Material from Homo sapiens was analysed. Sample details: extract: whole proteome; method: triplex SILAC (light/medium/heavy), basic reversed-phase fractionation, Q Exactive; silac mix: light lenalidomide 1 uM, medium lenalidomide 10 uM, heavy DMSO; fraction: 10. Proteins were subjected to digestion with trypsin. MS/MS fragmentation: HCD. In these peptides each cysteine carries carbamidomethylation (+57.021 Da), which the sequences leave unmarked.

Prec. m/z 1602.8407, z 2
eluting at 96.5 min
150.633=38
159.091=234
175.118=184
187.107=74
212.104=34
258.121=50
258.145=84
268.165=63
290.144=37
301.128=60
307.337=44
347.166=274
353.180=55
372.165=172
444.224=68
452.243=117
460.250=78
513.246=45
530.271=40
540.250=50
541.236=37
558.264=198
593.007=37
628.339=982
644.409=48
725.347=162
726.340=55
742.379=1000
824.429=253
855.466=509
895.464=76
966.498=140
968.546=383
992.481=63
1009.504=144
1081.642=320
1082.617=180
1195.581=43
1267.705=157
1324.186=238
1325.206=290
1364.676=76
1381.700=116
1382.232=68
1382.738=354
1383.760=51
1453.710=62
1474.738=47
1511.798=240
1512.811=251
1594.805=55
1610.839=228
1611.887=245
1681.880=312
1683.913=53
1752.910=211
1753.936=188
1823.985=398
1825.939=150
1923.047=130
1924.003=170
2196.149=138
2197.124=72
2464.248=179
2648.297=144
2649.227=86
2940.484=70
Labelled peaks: y1+ +R 175.118; y2+ +D 290.144; y3+ +G 347.166; y4+ +L 460.250; y6+ +PA 628.339; y7+ +N 742.379; y8+ +L 855.466; y9+ +L 968.546; y10+ +L 1081.642; y14+ 1511.798; y18+ 1823.985; y19+ +V 1923.047; y21+ +CL 2196.149; y26++ 1324.186; b2+ +SV 187.107; b3+ +A 258.145; b4+ +W 444.224; b5+ +N 558.264; b10+ 1009.504; b13+ +CLV 1381.700; b16+ +AAA 1594.805; y7-NH3+ 725.347; b5-H2O+ 540.250; b5-NH3+ 541.236; b10-NH3+ 992.481; b13-NH3+ 1364.676; a5+ 530.271; internal-NP 212.104; internal-AW 258.121; internal-PAV 268.165; internal-WN 301.128; internal-PSPA 353.180; internal-AWN 372.165; Imm-W 159.091; y14+ M+1 1512.811
Plausible peptides:
1) SVAWNPSPAVCLVAAAVEDSVLLLNPALGDR (prob. 0.99)
Modifications: only the fixed ones
Chemical formula: C142H230N38O44S
Theoretical neutral mass: 3203.6649 Da
Precursor error: +0.6 ppm
Explained intensity: 62%
Cleavages seen: 18 of 30
From protein: Ribosome biogenesis protein BOP1 (BOP1, Q14137)
Organism: Homo sapiens
Order not shown by the fragments: S1-V2, P6-V10, C11-L12, E18-V21, P26-A27